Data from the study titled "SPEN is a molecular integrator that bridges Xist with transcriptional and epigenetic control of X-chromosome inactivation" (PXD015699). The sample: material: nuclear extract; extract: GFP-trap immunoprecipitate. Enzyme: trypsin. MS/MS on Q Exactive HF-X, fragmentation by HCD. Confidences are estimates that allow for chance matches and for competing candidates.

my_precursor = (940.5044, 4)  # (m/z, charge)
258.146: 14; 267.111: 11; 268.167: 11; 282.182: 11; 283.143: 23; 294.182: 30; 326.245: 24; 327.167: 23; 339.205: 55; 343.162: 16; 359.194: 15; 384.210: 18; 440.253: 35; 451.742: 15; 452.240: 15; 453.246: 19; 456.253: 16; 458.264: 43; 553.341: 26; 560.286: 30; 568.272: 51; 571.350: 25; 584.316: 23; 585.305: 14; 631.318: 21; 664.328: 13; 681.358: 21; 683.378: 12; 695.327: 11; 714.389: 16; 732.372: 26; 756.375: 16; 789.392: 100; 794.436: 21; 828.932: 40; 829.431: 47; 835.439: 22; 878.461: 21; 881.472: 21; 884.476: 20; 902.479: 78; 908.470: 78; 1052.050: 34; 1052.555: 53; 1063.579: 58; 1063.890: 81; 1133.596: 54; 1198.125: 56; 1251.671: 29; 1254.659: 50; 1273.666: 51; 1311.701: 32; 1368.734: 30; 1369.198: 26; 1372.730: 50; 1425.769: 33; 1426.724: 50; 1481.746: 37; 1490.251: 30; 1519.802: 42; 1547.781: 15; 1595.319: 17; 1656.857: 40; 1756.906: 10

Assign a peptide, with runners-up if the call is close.
  VLISGTPIQNDLLEYFSLVHFVNSGILGTAHEFK	99%

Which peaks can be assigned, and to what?
789.392 is y7+ | 902.479 is y8+ | 1198.125 is y21++ | 339.205 is int(PIQ) | 1133.596 is y20++ | 1052.555 is y19++ iso1 | 568.272 is int(PIQND) | 1273.666 is y12+ | 1254.659 is y22++ | 1372.730 is y13+ | 829.431 is y15++ iso1 | 1519.802 is y14+ | 1656.857 is y15+ | 828.932 is y15++ | 440.253 is int(TPIQ) | 1052.050 is y19++ | 560.286 is y4+ | 294.182 is y2+ | 553.341 is b6-H2O+ | 732.372 is y6+ | 571.350 is b6+ | 326.245 is b3+ | 631.318 is y5+ | 681.358 is int(PIQNDL) | 878.461 is y16++ | 884.476 is y8-H2O+ | 453.246 is int(PIQN) | 343.162 is int(NDL) | 452.240 is y8++ iso1 | 359.194 is int(ISGT) | 451.742 is y8++ | 258.146 is int(ISG) | 267.111 is int(HE)

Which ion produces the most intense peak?
Identity of m/z 789.392: y7+ - the last 7 residues (GTAHEFK), charge 1+.

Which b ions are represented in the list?
b3 and b6.

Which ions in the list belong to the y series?
y2, y4, y5, y6, y7, y8, y12, y13, y14, y15, y16, y19, y20, y21 and y22.